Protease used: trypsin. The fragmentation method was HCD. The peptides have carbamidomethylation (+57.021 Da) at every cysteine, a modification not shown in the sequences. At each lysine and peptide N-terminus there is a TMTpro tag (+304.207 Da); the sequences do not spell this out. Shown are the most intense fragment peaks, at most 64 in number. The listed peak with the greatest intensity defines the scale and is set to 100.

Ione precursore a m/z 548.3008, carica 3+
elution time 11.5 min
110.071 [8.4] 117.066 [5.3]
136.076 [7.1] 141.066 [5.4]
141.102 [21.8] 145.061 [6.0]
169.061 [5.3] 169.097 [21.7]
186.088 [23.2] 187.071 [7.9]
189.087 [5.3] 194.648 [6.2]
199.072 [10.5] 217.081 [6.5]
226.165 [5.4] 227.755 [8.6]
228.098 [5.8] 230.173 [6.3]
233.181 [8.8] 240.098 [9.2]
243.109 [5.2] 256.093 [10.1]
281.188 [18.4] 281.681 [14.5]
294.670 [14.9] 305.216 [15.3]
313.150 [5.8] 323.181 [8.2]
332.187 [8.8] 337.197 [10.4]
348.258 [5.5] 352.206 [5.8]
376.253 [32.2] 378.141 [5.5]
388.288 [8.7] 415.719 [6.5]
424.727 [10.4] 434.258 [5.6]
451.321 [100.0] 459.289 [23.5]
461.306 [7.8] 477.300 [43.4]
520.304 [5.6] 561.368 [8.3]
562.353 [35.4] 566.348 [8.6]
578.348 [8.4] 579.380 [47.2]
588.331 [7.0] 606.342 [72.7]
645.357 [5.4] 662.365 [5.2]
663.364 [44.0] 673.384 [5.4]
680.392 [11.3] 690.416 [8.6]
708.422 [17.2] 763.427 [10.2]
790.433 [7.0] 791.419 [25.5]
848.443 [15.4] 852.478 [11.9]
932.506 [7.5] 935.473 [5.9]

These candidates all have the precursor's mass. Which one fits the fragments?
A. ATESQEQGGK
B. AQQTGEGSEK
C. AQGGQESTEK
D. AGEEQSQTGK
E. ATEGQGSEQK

ATEGQGSEQK, option E. Per candidate, the matched b and y ions number 5 for A, 4 for B, 3 for C, 3 for D and 12 for E.

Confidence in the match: very high
Fragment annotation:
- y1+, 451.321
- b3+, 606.342
- y2+, 579.380
- b4+, 663.364
- b2+, 477.300
- y2-NH3+, 562.353
- b1+, 376.253
- b5+, 791.419
- b2-H2O+, 459.289
- GQ internal, 186.088
- y3+, 708.422
- b6+, 848.443
- cleaved tag, 305.216
- y2-NH3++, 281.681
- y5+, 852.478
- SE-H2O internal, 199.072
- a5+, 763.427
- y3-H2O+, 690.416
- a3+, 578.348
- y2-H2O+, 561.368
- EG internal, 187.071
- b3-H2O+, 588.331
- SE internal, 217.081
- GS internal, 145.061
- b7+, 935.473
- a1+, 348.258
- y1++, 226.165
- b4-H2O+, 645.357
- GS-CO internal, 117.066
- EG-H2O internal, 169.061
- SE-CO internal, 189.087
- GQG internal, 243.109